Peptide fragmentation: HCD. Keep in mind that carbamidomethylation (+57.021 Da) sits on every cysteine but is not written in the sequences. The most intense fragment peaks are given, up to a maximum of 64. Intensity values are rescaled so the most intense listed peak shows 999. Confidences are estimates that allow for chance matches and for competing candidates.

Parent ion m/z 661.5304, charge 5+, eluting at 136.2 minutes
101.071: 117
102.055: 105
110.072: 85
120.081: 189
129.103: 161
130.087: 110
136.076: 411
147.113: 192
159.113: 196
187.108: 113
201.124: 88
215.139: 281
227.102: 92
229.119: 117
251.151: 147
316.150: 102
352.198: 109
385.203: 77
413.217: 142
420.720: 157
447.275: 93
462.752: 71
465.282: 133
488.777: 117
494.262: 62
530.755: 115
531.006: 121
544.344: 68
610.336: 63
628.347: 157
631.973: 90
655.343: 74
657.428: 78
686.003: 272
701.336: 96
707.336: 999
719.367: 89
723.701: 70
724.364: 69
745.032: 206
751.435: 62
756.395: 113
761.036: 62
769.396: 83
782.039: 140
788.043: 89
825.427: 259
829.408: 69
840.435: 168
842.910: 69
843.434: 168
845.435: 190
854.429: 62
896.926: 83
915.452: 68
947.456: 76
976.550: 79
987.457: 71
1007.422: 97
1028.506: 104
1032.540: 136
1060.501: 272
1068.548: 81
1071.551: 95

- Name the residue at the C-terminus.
  It is lysine (K).

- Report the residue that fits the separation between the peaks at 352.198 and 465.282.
  Observed difference: 113.084. Matching residue: leucine or isoleucine (L/I). Residue mass: 113.084.

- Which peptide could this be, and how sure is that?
  LHTIYQSVELPETHQM[Oxidation]LLQTCRDFAEK (99%)

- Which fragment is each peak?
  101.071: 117 [immonium Q]
102.055: 105 [immonium E]
110.072: 85 [immonium H]
120.081: 189 [immonium F]
129.103: 161 [y1-H2O]
130.087: 110 [y1-NH3]
136.076: 411 [immonium Y]
147.113: 192 [y1]
159.113: 196 [internal-SV-CO]
187.108: 113 [internal-SV]
201.124: 88 [internal-VE-CO]
215.139: 281 [internal-TI]
227.102: 92 [internal-PE]
229.119: 117 [internal-VE]
251.151: 147 [b2]
316.150: 102 [internal-SVE]
352.198: 109 [b3]
385.203: 77 [?]
413.217: 142 [b7-H2O++]
420.720: 157 [?]
447.275: 93 [b4-H2O]
462.752: 71 [b8-H2O++]
465.282: 133 [b4]
488.777: 117 [?]
494.262: 62 [y4]
530.755: 115 [?]
531.006: 121 [?]
544.344: 68 [?]
610.336: 63 [b5-H2O]
628.347: 157 [b5]
631.973: 90 [y15+++]
655.343: 74 [?]
657.428: 78 [?]
686.003: 272 [?]
701.336: 96 [?]
707.336: 999 [y17+++]
719.367: 89 [?]
723.701: 70 [?]
724.364: 69 [?]
745.032: 206 [y18+++]
751.435: 62 [?]
756.395: 113 [?]
761.036: 62 [?]
769.396: 83 [?]
782.039: 140 [?]
788.043: 89 [y19+++]
825.427: 259 [b7-H2O]
829.408: 69 [?]
840.435: 168 [?]
842.910: 69 [?]
843.434: 168 [b7]
845.435: 190 [?]
854.429: 62 [?]
896.926: 83 [y14++]
915.452: 68 [y15-CH4SO++]
947.456: 76 [y15++]
976.550: 79 [?]
987.457: 71 [?]
1007.422: 97 [?]
1028.506: 104 [y17-CH4SO++]
1032.540: 136 [?]
1060.501: 272 [y17++]
1068.548: 81 [?]
1071.551: 95 [b9]

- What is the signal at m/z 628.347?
  For m/z 628.347, the assignment is b5: the first 5 residues (LHTIY), charge 1+.

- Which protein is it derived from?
  Short-chain specific acyl-CoA dehydrogenase, mitochondrial (ACADS, P16219), residues 25 to 51.

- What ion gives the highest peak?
  The ion y17+++ accounts for m/z 707.336: the last 17 residues (PETHQMLLQTCRDFAEK), charge 3+.

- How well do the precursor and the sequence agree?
  With a calculated m/z of 661.5286, the error comes to +2.8 ppm.